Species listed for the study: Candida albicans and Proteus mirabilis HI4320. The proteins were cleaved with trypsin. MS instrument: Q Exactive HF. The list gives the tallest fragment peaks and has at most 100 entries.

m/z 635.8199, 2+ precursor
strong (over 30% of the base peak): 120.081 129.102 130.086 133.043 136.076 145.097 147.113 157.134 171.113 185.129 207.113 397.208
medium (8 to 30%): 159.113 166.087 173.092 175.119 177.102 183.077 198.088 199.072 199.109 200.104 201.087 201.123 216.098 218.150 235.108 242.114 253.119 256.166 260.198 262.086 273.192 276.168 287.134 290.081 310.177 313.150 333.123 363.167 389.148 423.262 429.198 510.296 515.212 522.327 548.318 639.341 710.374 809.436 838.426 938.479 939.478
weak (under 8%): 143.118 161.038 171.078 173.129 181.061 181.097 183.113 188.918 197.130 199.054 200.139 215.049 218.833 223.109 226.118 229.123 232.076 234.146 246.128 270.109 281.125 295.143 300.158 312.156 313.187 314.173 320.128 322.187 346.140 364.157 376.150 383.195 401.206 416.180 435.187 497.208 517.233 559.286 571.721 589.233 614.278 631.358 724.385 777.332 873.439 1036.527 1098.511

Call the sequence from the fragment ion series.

Given a precursor m/z of 635.8199 and a charge of 2+, the neutral mass equals 1269.625 Da.

y ions: C-terminus first, starting mass water plus a proton (19.018):
y1 147.113: +128.095 = K
y2 260.198: +113.085 = L/I
y3 423.262: +163.064 = Y
y4 522.327: +99.065 = V
y6 724.385: +202.058 = a gap that may be A + M, or D + S (this step gives no order)
y7 838.426: +114.041 = N
y8 939.478: +101.052 = T
y9 1036.527: +97.049 = P
Subtract the last y ion from the whole peptide (MH+): 234.11 = a gap that may be A + Y, or F + S, or H + P (this step gives no order)

Result: (234.11 Da)PTN(202.058 Da)VYLK, incomplete where a mass is shown. Any L could be I.

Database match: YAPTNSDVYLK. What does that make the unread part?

234.11: YA, 234.100 by calculation
202.058: SD, 202.059 by calculation
The peptide's calculated mass is 1269.624 Da.

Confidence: 99%
Marked peaks: 147.113 (y(1)) | 260.198 (y(2)) | 423.262 (y(3)) | 522.327 (y(4)) | 724.385 (y(6)) | 838.426 (y(7)) | 939.478 (y(8)) | 1036.527 (y(9)) | 235.108 (b(2)) | 129.102 (y(1)-H2O) | 130.086 (y(1)-NH3) | 310.177 (y(5)-H2O 2+) | 207.113 (a(2)) | 313.150 (internal PTN) | 416.180 (internal NSDV) | 515.212 (internal PTNSD) | 614.278 (internal PTNSDV) | 136.076 (imm Y)
Further peaks fit a co-eluting peptide: TAC[+57.0215]EVAEISYK (2+, m/z 635.80): 173.092 (b(2)) | 333.123 (b(3)) | 397.208 (y(3)) | 510.296 (y(4)) | 710.374 (y(6)) | 809.436 (y(7)) | 938.479 (y(8)) | 1098.511 (y(9))